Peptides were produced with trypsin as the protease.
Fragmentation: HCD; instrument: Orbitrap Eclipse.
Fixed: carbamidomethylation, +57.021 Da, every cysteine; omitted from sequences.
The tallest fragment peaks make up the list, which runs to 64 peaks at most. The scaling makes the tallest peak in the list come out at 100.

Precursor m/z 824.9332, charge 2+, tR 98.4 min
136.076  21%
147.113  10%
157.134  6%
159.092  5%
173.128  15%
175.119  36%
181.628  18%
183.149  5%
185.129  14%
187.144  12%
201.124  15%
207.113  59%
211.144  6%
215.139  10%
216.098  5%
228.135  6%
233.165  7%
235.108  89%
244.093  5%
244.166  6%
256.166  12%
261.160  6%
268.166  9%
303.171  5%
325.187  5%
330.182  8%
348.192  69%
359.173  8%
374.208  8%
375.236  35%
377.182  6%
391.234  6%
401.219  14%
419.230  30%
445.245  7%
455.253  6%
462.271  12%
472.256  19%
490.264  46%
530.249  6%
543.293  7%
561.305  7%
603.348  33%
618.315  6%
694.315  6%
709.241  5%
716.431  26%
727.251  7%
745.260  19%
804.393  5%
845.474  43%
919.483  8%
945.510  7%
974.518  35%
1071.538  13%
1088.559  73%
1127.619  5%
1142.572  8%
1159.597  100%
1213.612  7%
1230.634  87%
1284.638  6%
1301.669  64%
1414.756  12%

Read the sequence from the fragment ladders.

With m/z 824.9332 and charge 2+, the precursor has a neutral mass of 1647.852 Da.

y ions in order from the C-terminus, measured from water plus a proton (19.018):
y1 175.119: +156.101 = R
y3 375.236: +200.117 = maybe L/I + S, or T + V; order not shown
y5 603.348: +228.112 = maybe D + L/I, or E + V, or M + P; order not shown
y6 716.431: +113.083 = L/I
y7 845.474: +129.043 = E
y8 974.518: +129.044 = E
y9 1088.559: +114.041 = N
y11 1230.634: +142.075 = a gap consistent with A + A
y12 1301.669: +71.035 = A
y13 1414.756: +113.087 = L/I
Spacing between the final y ion and MH+: 234.10 = maybe A + Y, or F + S, or H + P; order not shown

b series, reading in from the N-terminus, initial value a proton (1.007):
b2 235.108: +234.101 = maybe A + Y, or F + S, or H + P; order not shown
b3 348.192: +113.084 = L/I
b4 419.230: +71.038 = A
b5 490.264: +71.034 = A
b6 561.305: +71.041 = A
b8 804.393: +243.088 = maybe D + Q, or E + N, or G + W; order not shown
b? 1159.597: +355.204 = an unresolved gap

The complement of y 603.348 lies 113.08 from b 1159.597: L/I
The complement of y 375.236 lies 115.03 from b 1159.597: D

Combined: <234.101>LAAANEELLD<200.117>R. These steps give only the mass of each gap. I and L are not distinguished.

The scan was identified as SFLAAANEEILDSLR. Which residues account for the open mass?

234.101 = SF (calculated 234.100)
200.117 = SL (calculated 200.116)
Its calculated mass is 1647.847 Da, and the precursor gives 1647.852.

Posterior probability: 0.99
Assignments:
1159.60 b(11)+
235.11 b(2)+
1230.63 y(11)+
1088.56 y(9)+
348.19 b(3)+
1301.67 y(12)+
207.11 a(2)+
490.26 b(5)+
845.47 y(7)+
175.12 y(1)+
974.52 y(8)+
375.24 y(3)+
603.35 y(5)+
419.23 b(4)+
716.43 y(6)+
472.26 b(5)-H2O+
201.12 int SL
173.13 int SL-CO
401.22 b(4)-H2O+
185.13 int LA
1071.54 y(9)-NH3+
462.27 a(5)+
1414.76 y(13)+
256.17 int LAA
1142.57 b(11)-NH3+
330.18 b(3)-H2O+
1213.61 y(11)-NH3+
233.17 int FL-CO
543.29 b(6)-H2O+
561.31 b(6)+
261.16 int FL
391.23 a(4)+
157.13 int LA-CO
1284.64 y(12)-NH3+
244.09 int NE
804.39 b(8)+
216.10 int NE-CO